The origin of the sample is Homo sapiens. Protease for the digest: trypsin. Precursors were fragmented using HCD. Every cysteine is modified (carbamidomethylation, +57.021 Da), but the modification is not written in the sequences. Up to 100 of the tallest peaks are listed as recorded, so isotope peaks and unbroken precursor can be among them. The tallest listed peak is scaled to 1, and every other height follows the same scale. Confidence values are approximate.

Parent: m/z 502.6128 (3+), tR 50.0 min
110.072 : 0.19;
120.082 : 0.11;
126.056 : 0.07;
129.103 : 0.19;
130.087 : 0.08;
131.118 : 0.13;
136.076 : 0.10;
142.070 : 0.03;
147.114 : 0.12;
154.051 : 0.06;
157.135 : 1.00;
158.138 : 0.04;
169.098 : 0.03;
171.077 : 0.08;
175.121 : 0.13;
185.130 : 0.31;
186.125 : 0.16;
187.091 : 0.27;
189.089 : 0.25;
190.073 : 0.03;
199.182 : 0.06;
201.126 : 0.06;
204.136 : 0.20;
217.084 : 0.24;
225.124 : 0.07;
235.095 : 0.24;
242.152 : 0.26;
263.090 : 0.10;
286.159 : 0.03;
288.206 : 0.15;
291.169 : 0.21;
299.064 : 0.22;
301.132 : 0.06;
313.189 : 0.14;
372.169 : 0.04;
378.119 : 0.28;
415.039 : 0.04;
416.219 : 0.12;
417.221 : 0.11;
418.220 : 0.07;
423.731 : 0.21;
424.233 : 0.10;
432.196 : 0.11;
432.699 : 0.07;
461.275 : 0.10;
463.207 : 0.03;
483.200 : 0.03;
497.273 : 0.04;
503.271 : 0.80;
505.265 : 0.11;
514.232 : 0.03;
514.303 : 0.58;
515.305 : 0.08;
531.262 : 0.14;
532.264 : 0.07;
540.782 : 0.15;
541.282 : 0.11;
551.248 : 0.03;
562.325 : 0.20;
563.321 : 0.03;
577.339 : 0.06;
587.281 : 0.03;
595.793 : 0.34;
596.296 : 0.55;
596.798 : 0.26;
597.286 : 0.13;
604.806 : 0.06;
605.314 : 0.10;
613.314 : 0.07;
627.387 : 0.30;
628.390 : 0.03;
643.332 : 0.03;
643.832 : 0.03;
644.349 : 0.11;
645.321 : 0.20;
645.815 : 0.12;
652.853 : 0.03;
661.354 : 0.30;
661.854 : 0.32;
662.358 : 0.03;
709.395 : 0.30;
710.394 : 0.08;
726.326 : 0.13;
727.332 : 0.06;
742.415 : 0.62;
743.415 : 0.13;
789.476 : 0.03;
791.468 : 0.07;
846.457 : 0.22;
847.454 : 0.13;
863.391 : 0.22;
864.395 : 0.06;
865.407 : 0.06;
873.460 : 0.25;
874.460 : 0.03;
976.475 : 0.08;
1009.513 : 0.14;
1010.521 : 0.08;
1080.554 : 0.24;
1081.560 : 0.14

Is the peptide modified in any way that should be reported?
No modifications to list.

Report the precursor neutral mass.
It comes to 1504.817 Da, via (m/z − 1.00728) × 3.

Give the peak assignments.
110.07 -> Imm-H; 120.08 -> Imm-F; 129.10 -> y1-H2O; 130.09 -> y1-NH3; 136.08 -> Imm-Y; 147.11 -> y1; 157.14 -> a2; 158.14 -> a2 isotope; 185.13 -> b2; 186.13 -> y2-H2O; 201.13 -> internal LS; 204.14 -> y2; 242.15 -> internal LQ; 291.17 -> y3; 301.13 -> internal YH; 313.19 -> internal LQA; 372.17 -> internal AYH; 423.73 -> y8++; 424.23 -> y8++ isotope; 461.28 -> y5; 505.27 -> y9++; 540.78 -> y10++; 541.28 -> y10++ isotope; 562.33 -> y6; 596.30 -> y11-NH3++; 596.80 -> y11-NH3++ isotope; 604.81 -> y11++; 643.33 -> b12-NH3++; 643.83 -> b12-NH3++ isotope; 661.35 -> y12++; 661.85 -> y12++ isotope; 662.36 -> y12++ 2nd isotope; 709.40 -> y7; 710.39 -> y7 isotope; 846.46 -> y8; 847.45 -> y8 isotope; 1009.51 -> y9; 1010.52 -> y9 isotope; 1080.55 -> y10; 1081.56 -> y10 isotope

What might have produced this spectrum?
AILQAYHFTGLSGK, probability 99%